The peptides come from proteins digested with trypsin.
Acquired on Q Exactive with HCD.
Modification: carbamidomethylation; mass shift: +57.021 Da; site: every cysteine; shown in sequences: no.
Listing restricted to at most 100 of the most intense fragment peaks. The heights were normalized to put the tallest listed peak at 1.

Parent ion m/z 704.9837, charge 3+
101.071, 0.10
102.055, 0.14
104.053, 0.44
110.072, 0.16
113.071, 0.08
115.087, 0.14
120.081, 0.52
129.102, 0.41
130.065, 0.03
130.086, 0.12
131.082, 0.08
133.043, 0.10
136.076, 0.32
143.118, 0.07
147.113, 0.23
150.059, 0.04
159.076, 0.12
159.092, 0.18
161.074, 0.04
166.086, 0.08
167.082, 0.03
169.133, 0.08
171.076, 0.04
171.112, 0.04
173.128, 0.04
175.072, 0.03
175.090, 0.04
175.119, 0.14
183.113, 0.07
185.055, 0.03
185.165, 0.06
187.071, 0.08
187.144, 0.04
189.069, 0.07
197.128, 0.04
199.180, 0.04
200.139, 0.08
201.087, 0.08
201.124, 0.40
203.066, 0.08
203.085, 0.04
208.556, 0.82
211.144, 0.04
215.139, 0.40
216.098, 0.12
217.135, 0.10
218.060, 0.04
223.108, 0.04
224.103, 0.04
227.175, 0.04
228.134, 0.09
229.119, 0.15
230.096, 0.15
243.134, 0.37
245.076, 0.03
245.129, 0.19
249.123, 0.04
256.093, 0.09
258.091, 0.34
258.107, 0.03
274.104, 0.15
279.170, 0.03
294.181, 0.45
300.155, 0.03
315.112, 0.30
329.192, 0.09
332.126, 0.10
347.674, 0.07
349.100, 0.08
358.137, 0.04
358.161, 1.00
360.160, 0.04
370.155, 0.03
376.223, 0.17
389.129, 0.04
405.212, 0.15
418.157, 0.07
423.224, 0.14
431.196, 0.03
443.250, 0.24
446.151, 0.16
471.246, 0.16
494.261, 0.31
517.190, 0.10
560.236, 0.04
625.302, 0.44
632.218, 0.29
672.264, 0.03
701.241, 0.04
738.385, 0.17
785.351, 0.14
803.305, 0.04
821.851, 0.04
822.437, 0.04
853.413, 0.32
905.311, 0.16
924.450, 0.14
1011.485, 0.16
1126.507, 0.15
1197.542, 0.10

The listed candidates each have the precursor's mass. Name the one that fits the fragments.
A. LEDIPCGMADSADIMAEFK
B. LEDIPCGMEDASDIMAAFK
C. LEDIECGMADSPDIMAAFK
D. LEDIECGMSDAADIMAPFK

It's A: LEDIPCGMADSADIMAEFK. Matches (b and y ions) = 16 for A, 9 for B, 7 for C and 6 for D.

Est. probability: 0.99
What each peak is:
b_3: 358.161
imm(F): 120.081
y_2: 294.181
imm(M): 104.053
y_5: 625.302
y_1-H2O: 129.102
a_2: 215.139
internal DI-CO: 201.124
b_2: 243.134
internal PC: 258.091
y_7: 853.413
y_4: 494.261
internal PCG: 315.112
internal PCGMAD: 632.218
a_4: 443.250
y_1: 147.113
y_6: 738.385
b_4: 471.246
y_9: 1011.485
internal PCGM: 446.151
y_3-H2O: 405.212
internal PC-CO: 230.096
internal ADS: 274.104
internal DI: 229.119
y_10: 1126.507
b_7: 785.351
y_8: 924.450
imm(E): 102.055
y_3: 423.224
internal SA: 159.076
y_1-NH3: 130.086
internal PCGMA: 517.190
internal MAE: 332.126
y_11: 1197.542
imm(C(cam)): 133.043
internal ADS-H2O: 256.093
internal AD: 187.071
internal AE: 201.087
internal CGM: 349.100
internal SA-CO: 131.082
internal DS: 203.066
internal GM: 189.069
internal MA-CO: 175.090
internal CG: 218.060
internal MA: 203.085
internal DSAD: 389.129
internal DIM: 360.160
internal GM-CO: 161.074
internal IP: 211.144
y_15++: 821.851
internal ADIM: 431.196
internal DS-H2O: 185.055
internal ED: 245.076
internal ADI: 300.155
internal DS-CO: 175.072